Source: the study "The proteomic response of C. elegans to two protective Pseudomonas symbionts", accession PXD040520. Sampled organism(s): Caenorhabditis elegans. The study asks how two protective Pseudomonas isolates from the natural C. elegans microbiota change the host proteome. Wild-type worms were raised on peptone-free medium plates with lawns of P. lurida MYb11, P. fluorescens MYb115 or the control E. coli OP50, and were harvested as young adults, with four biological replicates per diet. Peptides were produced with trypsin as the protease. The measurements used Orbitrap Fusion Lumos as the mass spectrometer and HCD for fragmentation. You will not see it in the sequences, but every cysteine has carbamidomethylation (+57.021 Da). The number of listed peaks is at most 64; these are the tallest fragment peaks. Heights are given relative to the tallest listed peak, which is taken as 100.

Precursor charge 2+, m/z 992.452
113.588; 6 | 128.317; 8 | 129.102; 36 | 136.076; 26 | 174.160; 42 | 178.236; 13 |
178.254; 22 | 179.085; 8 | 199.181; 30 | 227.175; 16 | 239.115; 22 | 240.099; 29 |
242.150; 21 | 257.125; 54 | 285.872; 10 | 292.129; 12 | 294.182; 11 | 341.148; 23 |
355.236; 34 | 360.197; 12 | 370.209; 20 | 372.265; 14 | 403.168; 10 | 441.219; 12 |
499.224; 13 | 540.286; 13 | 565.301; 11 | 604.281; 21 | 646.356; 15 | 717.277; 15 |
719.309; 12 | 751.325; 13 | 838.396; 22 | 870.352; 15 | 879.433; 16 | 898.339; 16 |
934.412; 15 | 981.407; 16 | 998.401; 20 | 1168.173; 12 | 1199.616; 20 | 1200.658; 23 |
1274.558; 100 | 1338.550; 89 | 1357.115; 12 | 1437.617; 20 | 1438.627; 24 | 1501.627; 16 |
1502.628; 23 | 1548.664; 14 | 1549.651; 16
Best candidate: ILQQYPDQCSFYM[Oxidation]FK
Assignment confidence: confident, 99%
Competing matches: none
Modified residues: oxidation on M13
Calculated monoisotopic mass: 1982.8907 Da
Share of listed intensity explained: 54%
Cleavages seen: 9 of 14
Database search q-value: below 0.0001
Source protein: Lipid droplet localized protein (ldp-1, Q9GZE9)
Organism: Caenorhabditis elegans
Precursor neutral mass: 1982.889 Da
Order not fixed by the main ion series: P6-Q8, S10-F11, F14-K15
Fragment assignments: 294.18: y2; 441.22: y3; 604.28: y4; 838.40: y6; 998.40: y7; 1338.55: y10; 1501.63: y11; 227.18: b2; 355.24: b3; 646.36: b5; 129.10: y1-H2O; 540.29: y4-CH4SO; 934.41: y7-CH4SO; 1274.56: y10-CH4SO; 1437.62: y11-CH4SO; 199.18: a2; 341.15: internal PDQ; 370.21: internal LQQ; 136.08: immonium Y; 1438.63: y11-CH4SO isotope; 1502.63: y11 isotope